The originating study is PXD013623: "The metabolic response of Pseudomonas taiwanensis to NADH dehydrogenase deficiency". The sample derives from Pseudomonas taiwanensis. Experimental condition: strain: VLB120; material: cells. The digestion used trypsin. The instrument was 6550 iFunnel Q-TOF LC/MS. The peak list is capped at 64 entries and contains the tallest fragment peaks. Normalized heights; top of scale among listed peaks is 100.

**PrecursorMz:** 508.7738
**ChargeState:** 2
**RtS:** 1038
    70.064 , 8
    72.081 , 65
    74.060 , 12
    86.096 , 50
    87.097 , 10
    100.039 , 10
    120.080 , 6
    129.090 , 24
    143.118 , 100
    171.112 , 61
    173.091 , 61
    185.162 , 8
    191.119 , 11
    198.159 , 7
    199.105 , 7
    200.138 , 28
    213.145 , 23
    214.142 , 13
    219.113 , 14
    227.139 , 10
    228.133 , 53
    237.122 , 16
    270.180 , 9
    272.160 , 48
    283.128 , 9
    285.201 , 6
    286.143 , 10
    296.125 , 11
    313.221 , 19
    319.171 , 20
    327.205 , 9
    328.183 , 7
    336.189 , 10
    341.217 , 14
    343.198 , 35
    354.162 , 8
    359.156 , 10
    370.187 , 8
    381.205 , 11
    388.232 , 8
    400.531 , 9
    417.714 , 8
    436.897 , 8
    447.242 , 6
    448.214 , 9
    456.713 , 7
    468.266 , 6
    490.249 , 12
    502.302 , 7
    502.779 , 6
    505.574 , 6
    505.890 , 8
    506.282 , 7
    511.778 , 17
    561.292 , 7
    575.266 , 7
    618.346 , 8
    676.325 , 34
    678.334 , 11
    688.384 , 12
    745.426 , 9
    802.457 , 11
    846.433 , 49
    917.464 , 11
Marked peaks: [(319.171, "y3 +SGR"), (448.214, "y4 +E"), (561.292, "y5 +L"), (676.325, "y6 +D"), (846.433, "y8 +GL"), (917.464, "y9 +A"), (171.112, "b2 +VA"), (228.133, "b3 +G"), (341.217, "b4 +L"), (143.118, "a2"), (200.138, "a3"), (313.221, "a4"), (72.081, "immonium V"), (86.096, "immonium L/I"), (87.097, "immonium L/I 13C")]
Top candidate: VAGLDLESGR
Certainty: 90%
Mods: none | Formula: C42H73N13O16 | Theoretical neutral mass: 1015.5298 Da | Matched intensity: 47% | Bond coverage: 7 of 9 | Source protein: Outer membrane protein assembly factor BamB (bamB, A0ABR6V545) | Location: 263-272 | Species: Pseudomonas taiwanensis | Neutral mass: 1015.533 Da | Stretches of unproven order: S8-R10